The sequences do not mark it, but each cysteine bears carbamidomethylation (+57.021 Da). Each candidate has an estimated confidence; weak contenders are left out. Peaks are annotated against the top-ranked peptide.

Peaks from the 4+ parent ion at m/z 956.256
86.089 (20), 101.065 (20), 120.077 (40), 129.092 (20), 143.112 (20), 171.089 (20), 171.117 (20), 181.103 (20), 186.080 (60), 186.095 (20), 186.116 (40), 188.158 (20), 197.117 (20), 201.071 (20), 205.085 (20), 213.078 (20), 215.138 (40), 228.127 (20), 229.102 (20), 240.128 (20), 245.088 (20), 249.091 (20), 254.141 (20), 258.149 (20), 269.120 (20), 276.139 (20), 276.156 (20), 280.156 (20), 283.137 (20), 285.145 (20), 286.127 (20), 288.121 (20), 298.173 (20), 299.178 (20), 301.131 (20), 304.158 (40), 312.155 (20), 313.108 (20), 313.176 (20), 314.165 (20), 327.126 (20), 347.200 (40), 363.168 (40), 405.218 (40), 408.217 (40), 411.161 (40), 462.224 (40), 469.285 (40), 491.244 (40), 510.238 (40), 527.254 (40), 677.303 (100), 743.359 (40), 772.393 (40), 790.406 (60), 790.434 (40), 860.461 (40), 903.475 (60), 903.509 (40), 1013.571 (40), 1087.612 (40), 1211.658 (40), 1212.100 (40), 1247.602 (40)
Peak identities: 276.156 (y(2) +EK), 491.244 (y(5) +SGA), 677.303 (y(7) +AD), 790.406 (y(8) +L), 903.475 (y(9) +I), 1212.100 (y(24)^2+), 1247.602 (y(25)^2+ +A), 860.461 (b(9)), 258.149 (y(2)-H2O), 772.393 (y(8)-H2O), 743.359 (b(8)-H2O), 1211.658 (b(14)-H2O), 288.121 (internal AES)
Proposed peptide: FGVSATPTVVAGAAVAGGAAAESEEKTEFNVILADSGAEK (prob. 60%)

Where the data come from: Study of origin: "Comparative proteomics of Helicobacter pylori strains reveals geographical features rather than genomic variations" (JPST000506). The sample: organism: Helicobacter pylori. The sample was digested using trypsin.